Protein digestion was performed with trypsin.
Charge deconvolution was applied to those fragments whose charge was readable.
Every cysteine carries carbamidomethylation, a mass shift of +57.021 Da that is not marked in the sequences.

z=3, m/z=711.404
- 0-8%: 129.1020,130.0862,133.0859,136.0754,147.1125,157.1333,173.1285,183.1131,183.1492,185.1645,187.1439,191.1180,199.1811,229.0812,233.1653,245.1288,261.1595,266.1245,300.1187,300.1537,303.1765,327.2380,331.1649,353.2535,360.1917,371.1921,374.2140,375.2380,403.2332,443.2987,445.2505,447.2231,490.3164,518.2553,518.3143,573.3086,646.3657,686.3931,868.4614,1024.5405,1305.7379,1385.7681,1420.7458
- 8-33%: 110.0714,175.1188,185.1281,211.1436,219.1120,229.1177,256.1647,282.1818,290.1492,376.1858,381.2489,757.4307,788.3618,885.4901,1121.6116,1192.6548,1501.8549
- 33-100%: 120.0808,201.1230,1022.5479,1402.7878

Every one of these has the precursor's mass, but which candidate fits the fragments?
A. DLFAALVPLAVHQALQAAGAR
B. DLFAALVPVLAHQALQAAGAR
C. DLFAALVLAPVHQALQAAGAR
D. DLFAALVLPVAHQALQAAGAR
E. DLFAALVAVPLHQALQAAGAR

A, DLFAALVPLAVHQALQAAGAR. Matching b and y ions: 18 for A, 16 for B, 16 for C, 16 for D and 15 for E.

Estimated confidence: 99%
Matched peaks: imm H 110.0714 | imm F 120.0808 | internal AL-28 157.1333 | y1 175.1188 | internal PL-28 183.1492 | internal AL 185.1281 | internal FA-28 191.1180 | a2 201.1230 | internal PL 211.1436 | internal FA 219.1120 | b2 229.1177 | internal LF-28 233.1653 | internal AAL 256.1647 | internal LF 261.1595 | internal HQ 266.1245 | internal PLA 282.1818 | internal FAA 290.1492 | y3 303.1765 | y4 374.2140 | b3 376.1858 | internal ALVP 381.2489 | internal LFAA 403.2332 | y5 445.2505 | b4 447.2231 | b5 518.2553 | internal PLAVH 518.3143 | y6 573.3086 | internal PLAVHQ 646.3657 | y7 686.3931 | y8 757.4307 | y9-17 868.4614 | y9 885.4901 | y10 1022.5479 | y11 1121.6116 | y12 1192.6548 | y13 1305.7379 | y14-17 1385.7681 | y14 1402.7878 | y15 1501.8549